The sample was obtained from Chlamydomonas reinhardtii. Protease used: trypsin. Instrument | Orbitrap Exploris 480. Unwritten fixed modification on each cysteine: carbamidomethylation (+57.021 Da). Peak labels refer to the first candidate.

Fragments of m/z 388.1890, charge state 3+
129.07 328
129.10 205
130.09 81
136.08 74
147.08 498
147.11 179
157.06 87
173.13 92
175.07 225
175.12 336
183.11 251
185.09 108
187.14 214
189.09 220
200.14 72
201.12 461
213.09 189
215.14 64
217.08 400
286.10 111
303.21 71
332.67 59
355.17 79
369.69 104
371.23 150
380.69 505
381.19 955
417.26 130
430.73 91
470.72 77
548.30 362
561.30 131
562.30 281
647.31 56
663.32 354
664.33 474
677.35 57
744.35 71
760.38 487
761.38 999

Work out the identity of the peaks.
y1 +R: 175.12
y2 +K: 303.21
y3 +N: 417.26
y4 +M: 548.30
y5 +D: 663.32
y6 +P: 760.38
y6^2+: 380.69
b2 +SS: 175.07
b2-H2O: 157.06
b3-H2O: 286.10
a2: 147.08

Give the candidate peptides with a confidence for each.
SSEVPDMNKR [0.99]

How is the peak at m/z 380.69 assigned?
m/z 380.69: y6^2+, the last 6 residues (PDMNKR), charge 2+.

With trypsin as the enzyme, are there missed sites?
1, C-terminal to K9.

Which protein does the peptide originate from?
Cytochrome b6-f complex iron-sulfur subunit, chloroplastic (petC, P49728), residues 33 to 42.

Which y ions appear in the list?
y1, y2, y3, y4, y5 and y6.